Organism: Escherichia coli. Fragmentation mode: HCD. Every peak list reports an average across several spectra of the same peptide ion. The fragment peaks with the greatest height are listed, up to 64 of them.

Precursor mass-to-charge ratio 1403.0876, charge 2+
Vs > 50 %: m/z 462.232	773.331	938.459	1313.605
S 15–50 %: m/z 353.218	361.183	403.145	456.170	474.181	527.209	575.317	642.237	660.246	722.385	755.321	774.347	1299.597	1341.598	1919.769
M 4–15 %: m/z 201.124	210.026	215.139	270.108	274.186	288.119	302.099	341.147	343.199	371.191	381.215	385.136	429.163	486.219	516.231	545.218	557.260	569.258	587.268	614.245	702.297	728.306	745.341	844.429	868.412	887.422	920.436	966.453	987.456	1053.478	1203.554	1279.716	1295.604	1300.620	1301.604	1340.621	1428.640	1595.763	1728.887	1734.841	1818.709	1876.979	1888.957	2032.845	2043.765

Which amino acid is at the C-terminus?
R = arginine.

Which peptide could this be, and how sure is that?
TDADAADLITS(+27.99)DC(+57.02)DPYDSEFITGER
Reliability: secure

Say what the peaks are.
y11 (1313.605), y8 (938.459), y4 (462.232), b8 (773.331), b7 (660.246), y6 (722.385), b8-H2O (755.321), y16 (1919.769), b7-H2O (642.237), y3 (361.183), b4 (403.145), b5-H2O (456.170), b5 (474.181), y5 (575.317), b8 isotope (774.347), b6-H2O (527.209), y17 (2032.845), b6 (545.218), b4-H2O (385.136), b3 (288.119), internal DAD (302.099), y12 (1428.640), internal AADL (371.191), y15 (1818.709), y8-H2O (920.436), y9 (1053.478), b3-H2O (270.108), internal IT (215.139), y11-H2O (1295.604), a8 (745.341), b9-H2O (868.412), b10 (987.456)